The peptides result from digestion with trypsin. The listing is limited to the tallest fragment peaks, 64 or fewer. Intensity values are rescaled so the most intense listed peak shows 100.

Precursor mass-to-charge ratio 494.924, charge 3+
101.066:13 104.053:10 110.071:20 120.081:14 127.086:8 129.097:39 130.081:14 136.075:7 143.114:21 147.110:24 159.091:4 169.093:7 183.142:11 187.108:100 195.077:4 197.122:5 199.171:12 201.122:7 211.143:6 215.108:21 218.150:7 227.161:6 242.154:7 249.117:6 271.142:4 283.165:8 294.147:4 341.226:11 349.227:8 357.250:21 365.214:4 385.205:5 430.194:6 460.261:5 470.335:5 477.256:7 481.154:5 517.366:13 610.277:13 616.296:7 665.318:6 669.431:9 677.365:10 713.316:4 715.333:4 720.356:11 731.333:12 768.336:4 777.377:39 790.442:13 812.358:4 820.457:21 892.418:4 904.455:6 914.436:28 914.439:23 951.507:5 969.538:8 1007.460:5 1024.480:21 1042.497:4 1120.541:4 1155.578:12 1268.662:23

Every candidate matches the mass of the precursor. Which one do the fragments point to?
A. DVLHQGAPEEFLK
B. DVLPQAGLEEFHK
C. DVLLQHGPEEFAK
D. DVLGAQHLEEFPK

C, sequence DVLLQHGPEEFAK.

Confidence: 0.99
Fragment matches: 101.066 (y2-NH3^2+), 110.071 (Imm-H), 120.081 (Imm-F), 187.108 (a2), 201.122 (y2-NH3), 218.150 (y2), 365.214 (y3), 720.356 (y6), 777.377 (y7), 914.436 (y8), 1024.480 (y9-H2O), 1042.497 (y9), 1155.578 (y10), 1268.662 (y11)